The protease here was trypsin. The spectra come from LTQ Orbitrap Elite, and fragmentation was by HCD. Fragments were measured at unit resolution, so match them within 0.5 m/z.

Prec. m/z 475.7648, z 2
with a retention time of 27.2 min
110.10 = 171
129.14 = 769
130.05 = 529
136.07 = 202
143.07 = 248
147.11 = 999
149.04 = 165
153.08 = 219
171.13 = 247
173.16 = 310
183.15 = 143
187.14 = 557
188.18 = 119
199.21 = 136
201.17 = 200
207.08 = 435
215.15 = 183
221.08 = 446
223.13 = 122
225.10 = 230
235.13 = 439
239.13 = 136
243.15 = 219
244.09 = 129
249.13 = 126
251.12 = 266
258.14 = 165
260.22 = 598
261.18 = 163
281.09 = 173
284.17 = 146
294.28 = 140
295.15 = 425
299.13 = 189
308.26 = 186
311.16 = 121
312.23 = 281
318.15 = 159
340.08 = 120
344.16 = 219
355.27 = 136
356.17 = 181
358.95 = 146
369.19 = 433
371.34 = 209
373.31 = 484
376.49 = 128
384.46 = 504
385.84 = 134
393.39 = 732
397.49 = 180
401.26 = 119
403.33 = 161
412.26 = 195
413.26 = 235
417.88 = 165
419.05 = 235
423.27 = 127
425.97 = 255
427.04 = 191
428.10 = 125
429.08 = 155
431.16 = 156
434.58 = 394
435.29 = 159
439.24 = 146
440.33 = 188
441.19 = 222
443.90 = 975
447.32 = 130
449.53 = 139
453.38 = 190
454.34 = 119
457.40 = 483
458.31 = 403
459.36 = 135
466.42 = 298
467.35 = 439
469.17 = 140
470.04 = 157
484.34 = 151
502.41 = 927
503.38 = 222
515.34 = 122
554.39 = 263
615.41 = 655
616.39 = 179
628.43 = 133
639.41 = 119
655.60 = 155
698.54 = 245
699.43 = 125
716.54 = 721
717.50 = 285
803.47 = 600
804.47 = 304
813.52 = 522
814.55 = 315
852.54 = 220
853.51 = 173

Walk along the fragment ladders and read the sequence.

The precursor ion at m/z 475.7648 carries charge 2+, so its neutral mass is 949.515 Da.

y ions in order from the C-terminus, measured from water plus a proton (19.018):
y1 147.11: +128.09 = K/Q
y2 260.22: +113.11 = L/I
y3 373.31: +113.09 = L/I
y4 502.41: +129.10 = E
y5 615.41: +113.00 = L/I
y6 716.54: +101.13 = T
y7 803.47: +86.93 = S
Going from the last y ion to the whole peptide (MH+): 147.05 = possibly F, or M(+15.99)

From these steps alone: {147.05}STLELL(K/Q). I and L are not distinguished.

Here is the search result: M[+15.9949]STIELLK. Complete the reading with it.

M[+15.9949] weighs 147.035, for the gap of 147.05.
The whole peptide comes to 949.515 Da, against 949.515 measured.

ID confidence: almost certain
Annotation:
ion	m/z
y1 +K	147.11
y2 +L	260.22
y3 +L	373.31
y4 +E	502.41
y5 +I	615.41
y6 +T	716.54
y6++	358.95
y7 +S	803.47
b2 +M[+15.9949]S	235.13
y1-H2O	129.14
y3-H2O	355.27
y4-H2O	484.34
b3-H2O	318.15
a2	207.08
y5++ or a3	308.26
y4 isotope	503.38
y5 isotope	616.39
y6 isotope	717.50